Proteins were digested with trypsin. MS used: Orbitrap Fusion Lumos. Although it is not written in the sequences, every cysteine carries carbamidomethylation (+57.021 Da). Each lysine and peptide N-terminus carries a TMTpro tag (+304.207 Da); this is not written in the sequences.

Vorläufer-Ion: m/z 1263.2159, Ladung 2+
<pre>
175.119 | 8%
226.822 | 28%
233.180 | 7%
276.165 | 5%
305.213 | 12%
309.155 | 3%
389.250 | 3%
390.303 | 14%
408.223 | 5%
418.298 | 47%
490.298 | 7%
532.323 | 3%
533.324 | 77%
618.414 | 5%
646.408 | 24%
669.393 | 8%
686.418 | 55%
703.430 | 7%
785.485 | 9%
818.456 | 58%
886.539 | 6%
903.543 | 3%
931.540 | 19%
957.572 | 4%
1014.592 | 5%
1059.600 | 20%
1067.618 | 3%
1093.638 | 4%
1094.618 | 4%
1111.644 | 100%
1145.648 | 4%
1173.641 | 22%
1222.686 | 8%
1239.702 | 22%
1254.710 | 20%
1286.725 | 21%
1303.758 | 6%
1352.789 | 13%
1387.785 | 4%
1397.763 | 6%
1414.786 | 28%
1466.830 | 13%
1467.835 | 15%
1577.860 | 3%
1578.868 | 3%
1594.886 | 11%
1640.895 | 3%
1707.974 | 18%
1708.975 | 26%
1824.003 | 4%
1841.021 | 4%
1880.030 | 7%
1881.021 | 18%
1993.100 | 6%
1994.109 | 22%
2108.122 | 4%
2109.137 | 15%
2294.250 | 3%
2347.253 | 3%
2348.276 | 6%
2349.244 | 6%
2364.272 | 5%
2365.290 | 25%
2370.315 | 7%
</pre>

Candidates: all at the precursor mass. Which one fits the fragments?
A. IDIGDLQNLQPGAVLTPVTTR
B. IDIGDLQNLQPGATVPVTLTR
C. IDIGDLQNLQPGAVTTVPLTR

Pick B, IDIGDLQNLQPGATVPVTLTR. Ion types: b and y; matched: 24 for A, 28 for B and 26 for C.

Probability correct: 0.99
Explained peaks:
- y1, 175.119
- y2, 276.165
- tag ion, 305.213
- y3, 389.250
- a1, 390.303
- b1, 418.298
- y4, 490.298
- b2, 533.324
- a3, 618.414
- b3, 646.408
- y6-NH3, 669.393
- y6, 686.418
- b4, 703.430
- y7, 785.485
- b5, 818.456
- y8, 886.539
- a6, 903.543
- b6, 931.540
- y9, 957.572
- y10, 1014.592
- b7, 1059.600
- y11-H2O, 1093.638
- y11-NH3, 1094.618
- y11, 1111.644
- a8, 1145.648
- b8, 1173.641
- y12-NH3, 1222.686
- y12, 1239.702
- precursor-NH3(2+), 1254.710
- b9, 1286.725
- y13, 1352.789
- b10-NH3, 1397.763
- b10, 1414.786
- y14, 1466.830
- y14 isotope, 1467.835
- y15-NH3, 1577.860
- y15-NH3 isotope, 1578.868
- y15, 1594.886
- y16, 1707.974
- y16 isotope, 1708.975
- y18, 1880.030
- y19, 1993.100
- y20, 2108.122